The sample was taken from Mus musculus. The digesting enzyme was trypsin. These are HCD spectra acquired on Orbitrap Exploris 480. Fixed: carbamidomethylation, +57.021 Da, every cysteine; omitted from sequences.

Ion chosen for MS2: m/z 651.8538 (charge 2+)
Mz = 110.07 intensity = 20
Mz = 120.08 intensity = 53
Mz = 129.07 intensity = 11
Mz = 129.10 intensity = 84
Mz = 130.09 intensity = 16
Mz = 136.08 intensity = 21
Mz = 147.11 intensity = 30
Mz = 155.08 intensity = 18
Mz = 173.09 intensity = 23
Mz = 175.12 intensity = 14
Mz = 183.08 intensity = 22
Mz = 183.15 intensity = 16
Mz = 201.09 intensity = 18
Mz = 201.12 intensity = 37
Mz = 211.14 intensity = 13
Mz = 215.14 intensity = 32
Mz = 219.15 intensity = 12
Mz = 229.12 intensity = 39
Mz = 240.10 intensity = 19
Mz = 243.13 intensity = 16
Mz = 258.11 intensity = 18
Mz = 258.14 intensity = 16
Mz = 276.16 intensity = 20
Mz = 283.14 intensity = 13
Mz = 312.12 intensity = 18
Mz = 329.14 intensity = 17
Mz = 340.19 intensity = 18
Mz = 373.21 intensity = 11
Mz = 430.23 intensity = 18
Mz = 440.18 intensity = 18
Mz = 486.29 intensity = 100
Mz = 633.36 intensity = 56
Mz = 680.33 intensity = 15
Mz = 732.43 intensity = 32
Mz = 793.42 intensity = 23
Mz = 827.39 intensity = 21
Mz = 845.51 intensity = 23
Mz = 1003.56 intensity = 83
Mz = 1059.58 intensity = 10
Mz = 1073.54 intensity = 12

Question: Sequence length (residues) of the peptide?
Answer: The peptide has 11 residues.

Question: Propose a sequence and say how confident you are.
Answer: EAEQLVFPLEK
Estimated probability: 90%
Alternative assignments: none

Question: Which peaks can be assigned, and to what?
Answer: y4+ = 486.29 | y1-H2O+ = 129.10 | y5+ = 633.36 | imm. F = 120.08 | y6+ = 732.43 | int. LE-CO = 215.14 | y1+ = 147.11 | y7+ = 845.51 | a2+ = 173.09 | b2-H2O+ = 183.08 | y2+ = 276.16 | int. EQ-H2O = 240.10 | b4-H2O+ = 440.18 | int. EQ = 258.11 | int. PLE = 340.19 | b3-H2O+ = 312.12 | b2+ = 201.09 | int. AEQ = 329.14 | int. PL-CO = 183.15 | y2-H2O+ = 258.14 | y1-NH3+ = 130.09 | int. LE = 243.13 | int. PL = 211.14